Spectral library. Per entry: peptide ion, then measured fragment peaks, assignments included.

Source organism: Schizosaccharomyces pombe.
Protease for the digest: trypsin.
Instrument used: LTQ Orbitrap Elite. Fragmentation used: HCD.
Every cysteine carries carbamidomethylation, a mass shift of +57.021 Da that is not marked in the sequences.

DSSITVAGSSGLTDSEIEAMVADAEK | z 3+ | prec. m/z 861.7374
(147.112 9) (y1+); (243.137 13); (272.089 29) (b3-H2O+); (290.100 16) (b3+); (347.195 13) (y3+)
(353.183 18); (357.180 13); (385.172 34) (b4-H2O+); (401.880 9); (403.184 14) (b4+)
(454.195 11); (462.220 42) (y4+); (486.220 31) (b5-H2O+); (504.230 26) (b5+); (533.255 50) (y5+)
(567.281 25); (585.288 36) (b6-H2O+); (603.296 20) (b6+); (632.322 46) (y6+); (656.322 13) (b7-H2O+)
(674.334 24) (b7+); (695.331 9); (763.361 55) (y7+); (768.703 24); (802.411 12)
(811.389 9) (y15++); (817.878 9); (818.377 12) (b9+); (834.405 68) (y8+); (837.880 12)
(843.428 13); (857.403 9); (875.409 13); (887.382 15); (905.374 17)
(918.912 19); (922.968 9); (944.428 10) (b11-H2O+); (947.429 17); (955.424 12) (y19++)
(963.441 100) (y9+); (965.460 10); (976.451 13); (981.938 12) (y20-H2O++); (990.951 19) (y20++)
(991.453 32) (y20++ M+1); (1003.952 17); (1004.473 23); (1037.156 10); (1040.488 11) (y21++)
(1061.028 35); (1061.517 17); (1076.524 49) (y10+); (1082.520 11) (y22-NH3++); (1091.505 11)
(1147.492 15); (1206.565 9); (1218.531 10); (1292.595 17) (y12+); (1407.614 16) (y13+)
(1507.652 12) (b16+); (1508.677 41) (y14+); (1509.656 14); (1802.751 12)
Estimated probability: 0.98

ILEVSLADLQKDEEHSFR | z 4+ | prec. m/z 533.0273
(136.076 8); (173.128 9) (SL-CO internal); (183.113 7) (SL-H2O internal); (199.180 100) (a2+); (201.123 50) (SL internal)
(211.108 10) (EV-H2O internal); (215.139 15) (LE-CO internal); (227.176 49) (b2+); (229.116 12) (EV internal); (243.134 29) (LE internal)
(249.161 17); (277.154 6); (282.177 4); (298.140 10) (EVS-H2O internal); (316.149 4) (EVS internal)
(342.203 6) (LEV internal); (356.218 11) (b3+); (374.504 3); (409.219 9) (y3+); (411.224 7)
(429.234 6) (LEVS internal); (450.754 3); (482.259 3); (492.571 4); (492.902 4)
(504.755 5) (y17++++); (515.040 7); (516.018 6); (524.243 7) (y8++); (529.932 9) (y13+++)
(530.266 16) (y13+++ M+1); (546.273 7) (y4+); (558.939 24) (y14+++); (559.273 41) (y14+++ M+1); (579.761 5) (y9-NH3++)
(588.273 5) (y9++); (591.965 22) (y15+++); (592.299 35) (y15+++ M+1); (622.968 5); (623.303 8)
(628.973 73); (634.979 39) (y16+++); (644.821 18) (y10++); (672.673 24) (y17+++); (688.370 4)
(702.331 35) (y11++); (737.850 62) (y12++); (779.883 3); (784.185 3); (787.413 15)
(794.388 30) (y13++); (829.396 6) (y14-NH3++); (837.907 86) (y14++); (879.923 3); (887.439 31) (y15++)
(952.947 4); (1047.470 4) (y8+); (1162.164 4); (1167.247 5); (1307.165 4)
(1356.166 4); (1707.837 4); (1773.782 4); (1935.946 5)
Estimated probability: 0.99